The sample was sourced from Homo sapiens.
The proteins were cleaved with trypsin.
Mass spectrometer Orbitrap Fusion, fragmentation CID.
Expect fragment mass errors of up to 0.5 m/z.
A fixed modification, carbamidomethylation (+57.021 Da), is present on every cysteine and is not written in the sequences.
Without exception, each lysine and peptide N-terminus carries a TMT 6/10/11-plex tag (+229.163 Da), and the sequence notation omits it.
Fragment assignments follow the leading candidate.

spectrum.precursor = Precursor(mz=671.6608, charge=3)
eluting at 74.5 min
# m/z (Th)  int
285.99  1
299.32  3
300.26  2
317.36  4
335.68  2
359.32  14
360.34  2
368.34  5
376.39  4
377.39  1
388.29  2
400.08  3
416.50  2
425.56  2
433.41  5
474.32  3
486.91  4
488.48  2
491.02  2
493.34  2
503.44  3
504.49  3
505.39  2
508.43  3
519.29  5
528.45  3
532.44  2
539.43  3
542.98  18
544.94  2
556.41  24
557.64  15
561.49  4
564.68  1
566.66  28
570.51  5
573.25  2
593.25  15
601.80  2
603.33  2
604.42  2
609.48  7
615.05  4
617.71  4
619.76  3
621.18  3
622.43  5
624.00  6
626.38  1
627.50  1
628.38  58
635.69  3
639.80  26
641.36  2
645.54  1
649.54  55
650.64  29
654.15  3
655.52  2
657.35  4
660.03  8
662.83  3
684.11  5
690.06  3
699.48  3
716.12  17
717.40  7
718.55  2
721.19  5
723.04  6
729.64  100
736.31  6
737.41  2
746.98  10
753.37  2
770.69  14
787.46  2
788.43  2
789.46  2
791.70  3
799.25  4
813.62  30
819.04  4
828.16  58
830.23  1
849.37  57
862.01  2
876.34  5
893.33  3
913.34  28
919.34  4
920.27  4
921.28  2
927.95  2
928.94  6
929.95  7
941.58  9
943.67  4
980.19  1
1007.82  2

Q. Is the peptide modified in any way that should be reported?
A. None.

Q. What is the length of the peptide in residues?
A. 16 residues.

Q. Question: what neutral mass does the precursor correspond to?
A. The value is 2011.961 Da, the product of (m/z − 1.00728) and 3.

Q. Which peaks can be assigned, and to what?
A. [(388.29, "y4"), (556.41, "y6"), (593.25, "b8^2+"), (649.54, "b9^2+"), (716.12, "y7"), (729.64, "b10^2+"), (813.62, "b12^2+"), (849.37, "b13^2+"), (913.34, "b14^2+"), (941.58, "b15^2+")]

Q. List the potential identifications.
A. CHACLNQALCPAAQGL
Posterior probability: 99%

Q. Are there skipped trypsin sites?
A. Missed sites: 0.

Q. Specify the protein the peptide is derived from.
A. Endonuclease III-like protein 1 (NTHL1, P78549), residues 289 to 304.

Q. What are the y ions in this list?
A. y4, y6 and y7.